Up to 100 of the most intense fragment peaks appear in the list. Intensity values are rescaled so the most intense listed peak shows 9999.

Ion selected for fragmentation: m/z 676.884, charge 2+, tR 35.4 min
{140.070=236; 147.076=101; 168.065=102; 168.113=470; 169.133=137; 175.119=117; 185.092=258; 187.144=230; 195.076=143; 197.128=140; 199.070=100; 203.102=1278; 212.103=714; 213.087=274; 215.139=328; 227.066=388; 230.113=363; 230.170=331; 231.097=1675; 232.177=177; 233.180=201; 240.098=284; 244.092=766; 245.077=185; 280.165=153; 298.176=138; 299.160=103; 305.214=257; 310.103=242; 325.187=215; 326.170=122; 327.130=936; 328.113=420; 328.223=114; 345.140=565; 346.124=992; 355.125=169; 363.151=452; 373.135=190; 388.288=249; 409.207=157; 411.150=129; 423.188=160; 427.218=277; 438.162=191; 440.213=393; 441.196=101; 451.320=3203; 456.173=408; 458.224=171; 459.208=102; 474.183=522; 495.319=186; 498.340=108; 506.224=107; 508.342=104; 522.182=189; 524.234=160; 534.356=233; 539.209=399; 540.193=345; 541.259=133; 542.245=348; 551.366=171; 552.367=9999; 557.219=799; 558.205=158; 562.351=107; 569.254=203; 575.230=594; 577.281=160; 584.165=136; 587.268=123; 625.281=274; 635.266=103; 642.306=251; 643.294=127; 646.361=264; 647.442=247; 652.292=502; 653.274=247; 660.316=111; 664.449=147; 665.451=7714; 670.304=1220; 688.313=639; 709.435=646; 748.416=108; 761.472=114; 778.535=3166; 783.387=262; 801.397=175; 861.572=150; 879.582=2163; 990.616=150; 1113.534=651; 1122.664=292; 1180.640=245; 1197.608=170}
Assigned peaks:
- 451.320: y1 +K(tmtpro)
- 552.367: y2 +T
- 665.451: y3 +I
- 778.535: y4 +L
- 879.582: y5 +T
- 1122.664: y7 +DQ
- 231.097: b2 +TE
- 346.124: b3 +D
- 474.183: b4 +Q
- 575.230: b5 +T
- 688.313: b6 +L
- 801.397: b7 +I
- 534.356: y2-18
- 647.442: y3-18
- 861.572: y5-18
- 990.616: y6-17
- 495.319: y6-18^2
- 213.087: b2-18
- 328.113: b3-18
- 456.173: b4-18
- 557.219: b5-18
- 558.205: b5-17
- 670.304: b6-18
- 783.387: b7-18
- 203.102: a2
- 660.316: a6
- 187.144: internal-TL-28
- 197.128: internal-TL-18
- 212.103: internal-QT-18
- 215.139: internal-TL
- 227.066: internal-ED-18
- 230.113: internal-QT
- 244.092: internal-DQ
- 245.077: internal-ED
- 327.130: internal-DQT-18
- 328.223: internal-TLI
- 345.140: internal-DQT
- 355.125: internal-EDQ-18
- 373.135: internal-EDQ
- 458.224: internal-DQTL
- 305.214: intact tag
Plausible peptides:
1. TEDQTLITK(tmtpro)	99%
Elemental formula: C52[13C]7H102N12[15N]2O21
Bond coverage: 7 of 8
From protein: Cleavage stimulation factor subunit 3 (Cstf3, Q99LI7)
Species: Mus musculus
Neutral mass: 1351.753 Da
Order taken from the database: T1-E2

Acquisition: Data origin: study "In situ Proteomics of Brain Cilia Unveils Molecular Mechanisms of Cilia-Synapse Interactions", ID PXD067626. The sample comes from Mus musculus. Digestion enzyme: trypsin. Fragmentation mode: HCD.